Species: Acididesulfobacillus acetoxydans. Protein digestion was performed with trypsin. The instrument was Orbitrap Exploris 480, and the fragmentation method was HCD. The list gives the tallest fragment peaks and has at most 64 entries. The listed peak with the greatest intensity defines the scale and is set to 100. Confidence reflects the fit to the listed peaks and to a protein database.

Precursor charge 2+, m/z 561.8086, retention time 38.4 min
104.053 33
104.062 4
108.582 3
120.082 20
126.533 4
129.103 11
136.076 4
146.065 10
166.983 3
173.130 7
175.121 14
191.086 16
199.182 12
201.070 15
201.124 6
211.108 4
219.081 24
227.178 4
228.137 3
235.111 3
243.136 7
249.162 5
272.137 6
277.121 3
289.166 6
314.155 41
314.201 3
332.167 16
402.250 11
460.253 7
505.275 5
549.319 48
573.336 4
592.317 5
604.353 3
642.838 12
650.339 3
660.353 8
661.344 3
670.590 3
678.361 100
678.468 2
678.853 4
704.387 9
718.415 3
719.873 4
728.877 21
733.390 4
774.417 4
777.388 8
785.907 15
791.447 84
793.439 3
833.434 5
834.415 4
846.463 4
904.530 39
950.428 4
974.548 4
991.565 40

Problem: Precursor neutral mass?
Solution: The expression (m/z − 1.00728) × 2 evaluates to 1121.603 Da.

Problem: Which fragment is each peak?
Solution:
175.121 → y1
289.166 → y2
402.250 → y3
549.319 → y4
678.361 → y5
791.447 → y6
904.530 → y7
991.565 → y8
219.081 → b2
332.167 → b3
272.137 → y2-NH3
660.353 → y5-H2O
661.344 → y5-NH3
774.417 → y6-NH3
974.548 → y8-NH3
201.070 → b2-H2O
314.155 → b3-H2O
191.086 → a2
173.130 → internal SL-CO
199.182 → internal LL-CO
201.124 → internal SL
227.178 → internal LL
228.137 → internal IN
243.136 → internal LE
277.121 → internal EF
104.053 → immonium M
120.082 → immonium F

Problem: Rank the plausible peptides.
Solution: MSLLEFINR, 0.99

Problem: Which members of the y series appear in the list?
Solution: y1, y2, y3, y4, y5, y6, y7 and y8.